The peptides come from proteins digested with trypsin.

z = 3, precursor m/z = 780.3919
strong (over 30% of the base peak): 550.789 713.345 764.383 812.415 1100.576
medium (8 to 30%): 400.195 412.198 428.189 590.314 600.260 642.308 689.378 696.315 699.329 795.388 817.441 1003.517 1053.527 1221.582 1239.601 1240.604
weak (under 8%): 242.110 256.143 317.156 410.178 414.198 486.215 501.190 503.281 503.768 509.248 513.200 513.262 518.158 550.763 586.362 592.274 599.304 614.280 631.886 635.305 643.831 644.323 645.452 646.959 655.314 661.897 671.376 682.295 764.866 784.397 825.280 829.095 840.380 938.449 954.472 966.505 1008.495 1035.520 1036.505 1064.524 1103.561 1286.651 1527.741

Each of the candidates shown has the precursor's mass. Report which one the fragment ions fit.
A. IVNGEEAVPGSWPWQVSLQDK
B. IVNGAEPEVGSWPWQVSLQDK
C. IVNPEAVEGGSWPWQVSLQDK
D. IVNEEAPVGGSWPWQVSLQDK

A: IVNGEEAVPGSWPWQVSLQDK. Matched b and y ions by option: 17 for A, 12 for B, 12 for C and 12 for D.

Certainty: 0.99
Matched peaks: int. PWQ at 412.198, y4 at 503.281, b5 at 513.262, y9^2 at 550.789, y5 at 590.314, b6 at 642.308, y10^2 at 643.831, y6-18 at 671.376, y6 at 689.378, b7-17 at 696.315, b7 at 713.345, y13^2 at 764.383, b8-17 at 795.388, b8 at 812.415, y7 at 817.441, y8 at 1003.517, b11-18 at 1035.520, b11-17 at 1036.505, b11 at 1053.527, y9 at 1100.576, b12-18 at 1221.582, b12 at 1239.601, b12 iso1 at 1240.604, y10 at 1286.651, y13 at 1527.741